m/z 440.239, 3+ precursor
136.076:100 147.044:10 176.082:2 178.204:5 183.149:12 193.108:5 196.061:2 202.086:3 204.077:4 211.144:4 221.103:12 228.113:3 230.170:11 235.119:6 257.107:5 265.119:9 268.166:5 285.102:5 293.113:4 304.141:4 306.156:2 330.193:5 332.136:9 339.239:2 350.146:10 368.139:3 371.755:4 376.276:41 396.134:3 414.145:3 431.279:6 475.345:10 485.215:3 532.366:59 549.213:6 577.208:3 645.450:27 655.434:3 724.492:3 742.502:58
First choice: YEM[Oxidation]HPLGVK[TMT6plex], 0.90 or YEMH[Oxidation]PLGVK[TMT6plex], 0.05
Localization is not certain.
Calculated monoisotopic mass: 1317.6954 Da
Organism: Mus musculus
Order taken from the database: Y1-E2, M3-H4
Fragment ions (first sequence): {"Y immonium": 136.076, "y3": 532.366, "y5": 742.502, "y1": 376.276, "y4": 645.450, "internal-PL-CO": 183.149, "cleaved tag": 230.170, "y2": 475.345, "a2": 265.119, "internal-HP": 235.119, "a4": 549.213, "internal-M[Oxidation]H-CO": 257.107, "internal-M[Oxidation]H": 285.102, "internal-PLG": 268.166, "b2": 293.113, "y5^2": 371.755, "internal-PL": 211.144, "internal-EM[Oxidation]H-H2O": 396.134, "internal-EM[Oxidation]H": 414.145, "b4": 577.208}

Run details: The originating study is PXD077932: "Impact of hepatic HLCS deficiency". The sample was taken from Mus musculus. Conditions of this sample: run type: fraction series; material: liver; genotype: Hlcs floxed; time: 24 h fasted; tmt mix: eGFP-injected control and iCre-injected Hlcs liver knockout; fraction: 19. Proteins were subjected to digestion with trypsin. Note that the data were acquired on Orbitrap Fusion Lumos with HCD fragmentation.